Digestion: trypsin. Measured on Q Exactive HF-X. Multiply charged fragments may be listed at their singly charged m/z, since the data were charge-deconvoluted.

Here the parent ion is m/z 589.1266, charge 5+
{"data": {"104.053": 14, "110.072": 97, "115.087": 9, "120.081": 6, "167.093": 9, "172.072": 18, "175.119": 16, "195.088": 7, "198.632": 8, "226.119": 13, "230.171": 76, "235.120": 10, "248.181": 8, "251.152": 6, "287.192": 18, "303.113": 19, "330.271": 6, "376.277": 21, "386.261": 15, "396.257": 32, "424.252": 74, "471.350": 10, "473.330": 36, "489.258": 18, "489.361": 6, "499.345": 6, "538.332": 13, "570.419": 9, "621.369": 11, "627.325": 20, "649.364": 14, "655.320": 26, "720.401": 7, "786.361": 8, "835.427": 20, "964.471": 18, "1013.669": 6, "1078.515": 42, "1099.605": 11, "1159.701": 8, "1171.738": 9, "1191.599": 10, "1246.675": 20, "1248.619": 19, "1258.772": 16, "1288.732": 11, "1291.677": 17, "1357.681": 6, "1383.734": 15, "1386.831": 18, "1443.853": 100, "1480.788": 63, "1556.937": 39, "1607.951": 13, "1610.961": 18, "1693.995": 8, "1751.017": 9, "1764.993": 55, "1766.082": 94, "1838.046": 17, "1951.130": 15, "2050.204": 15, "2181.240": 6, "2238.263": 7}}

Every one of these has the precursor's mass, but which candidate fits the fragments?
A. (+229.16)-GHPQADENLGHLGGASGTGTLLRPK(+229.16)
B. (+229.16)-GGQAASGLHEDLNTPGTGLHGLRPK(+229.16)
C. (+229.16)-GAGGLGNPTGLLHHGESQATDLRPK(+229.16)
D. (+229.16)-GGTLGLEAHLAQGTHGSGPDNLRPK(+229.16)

Choice A ((+229.16)-GHPQADENLGHLGGASGTGTLLRPK(+229.16)).

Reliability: almost certain
Peak labels: y1 (376.277) | y2 (473.330) | y7 (1013.669) | y9 (1171.738) | y10 (1258.772) | y12 (1386.831) | y13 (1443.853) | y14 (1556.937) | y15 (1693.995) | y16 (1751.017) | b1 (287.192) | b2 (424.252) | b4 (649.364) | b5 (720.401) | b6 (835.427) | b7 (964.471) | b8 (1078.515) | b9 (1191.599) | b10 (1248.619) | a2 (396.257) | a4 (621.369) | internal-GH-CO (167.093) | internal-GH (195.088) | internal-PQ (226.119) | internal-HP (235.120) | internal-HL (251.152) | imm H (110.072) | tag ion (230.171)